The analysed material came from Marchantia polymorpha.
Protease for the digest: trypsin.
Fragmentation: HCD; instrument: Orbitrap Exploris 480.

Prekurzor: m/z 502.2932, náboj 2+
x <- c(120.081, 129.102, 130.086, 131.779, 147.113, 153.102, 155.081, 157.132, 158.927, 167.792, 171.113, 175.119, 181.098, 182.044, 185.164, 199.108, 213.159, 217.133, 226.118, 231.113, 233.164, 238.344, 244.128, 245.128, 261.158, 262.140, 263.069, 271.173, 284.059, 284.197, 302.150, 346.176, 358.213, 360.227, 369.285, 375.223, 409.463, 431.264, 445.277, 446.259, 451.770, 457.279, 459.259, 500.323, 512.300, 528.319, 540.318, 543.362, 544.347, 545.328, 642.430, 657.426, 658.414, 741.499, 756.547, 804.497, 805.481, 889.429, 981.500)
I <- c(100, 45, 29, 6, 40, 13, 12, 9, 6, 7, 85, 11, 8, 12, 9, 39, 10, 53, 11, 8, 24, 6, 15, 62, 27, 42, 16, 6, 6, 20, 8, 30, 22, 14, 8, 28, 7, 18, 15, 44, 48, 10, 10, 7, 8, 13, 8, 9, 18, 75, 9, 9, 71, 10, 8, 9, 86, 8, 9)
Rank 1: TPFIVALN[Deamidated]K
Reliability: 98%
Monoisotopic mass: 1002.5750 Da
Share of listed intensity explained: 80%
Backbone bonds with an ion: 8 of 8
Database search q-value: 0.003
Ions assigned:
* 147.113 = y1
* 262.140 = y2
* 375.223 = y3
* 446.259 = y4
* 545.328 = y5
* 658.414 = y6
* 805.481 = y7
* 451.770 = y8²⁺
* 199.108 = b2
* 346.176 = b3
* 459.259 = b4
* 129.102 = y1-H2O
* 130.086 = y1-NH3
* 244.128 = y2-H2O
* 181.098 = b2-H2O
* 540.318 = b5-H2O
* 171.113 = a2
* 431.264 = a4
* 185.164 = internal-IV-CO
* 213.159 = internal-IV
* 217.133 = internal-PF-CO
* 233.164 = internal-FI-CO
* 245.128 = internal-PF
* 261.158 = internal-FI
* 284.197 = internal-IVA
* 358.213 = internal-PFI
* 360.227 = internal-FIV
* 457.279 = internal-PFIV
* 528.319 = internal-PFIVA
* 120.081 = imm(F)